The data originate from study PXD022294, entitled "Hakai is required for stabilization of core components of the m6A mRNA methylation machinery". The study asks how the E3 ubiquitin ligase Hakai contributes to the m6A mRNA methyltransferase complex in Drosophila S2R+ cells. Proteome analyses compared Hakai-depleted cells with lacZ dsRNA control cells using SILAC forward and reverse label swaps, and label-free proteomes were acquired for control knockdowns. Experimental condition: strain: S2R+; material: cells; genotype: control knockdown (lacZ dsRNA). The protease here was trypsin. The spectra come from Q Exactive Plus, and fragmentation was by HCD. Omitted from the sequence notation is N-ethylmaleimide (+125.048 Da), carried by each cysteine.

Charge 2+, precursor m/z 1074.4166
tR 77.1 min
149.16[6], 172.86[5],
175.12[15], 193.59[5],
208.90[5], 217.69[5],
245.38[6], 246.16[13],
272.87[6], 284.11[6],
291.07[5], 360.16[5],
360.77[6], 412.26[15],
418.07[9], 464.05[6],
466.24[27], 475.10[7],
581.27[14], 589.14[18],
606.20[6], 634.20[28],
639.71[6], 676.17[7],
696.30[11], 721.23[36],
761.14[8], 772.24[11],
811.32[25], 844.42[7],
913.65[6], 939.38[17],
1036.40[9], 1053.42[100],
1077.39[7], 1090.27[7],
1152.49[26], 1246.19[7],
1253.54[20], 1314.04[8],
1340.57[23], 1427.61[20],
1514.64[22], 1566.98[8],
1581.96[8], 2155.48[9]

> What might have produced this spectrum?
CM[+15.9949]SGNSSSTVNQDDDGYAR, probability 99%

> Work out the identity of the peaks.
m/z 175.12: y1
m/z 246.16: y2
m/z 466.24: y4
m/z 581.27: y5
m/z 606.20: a5
m/z 634.20: b5
m/z 696.30: y6
m/z 721.23: b6
m/z 811.32: y7
m/z 939.38: y8
m/z 1036.40: y9-NH3
m/z 1053.42: y9
m/z 1077.39: b10-H2O
m/z 1152.49: y10
m/z 1253.54: y11
m/z 1340.57: y12
m/z 1427.61: y13
m/z 1514.64: y14

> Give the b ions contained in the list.
b5 and b6.

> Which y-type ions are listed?
y1, y2, y4, y5, y6, y7, y8, y9, y10, y11, y12, y13 and y14.

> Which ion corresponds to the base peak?
Identity of m/z 1053.42: y9 - the last 9 residues (NQDDDGYAR), charge 1+.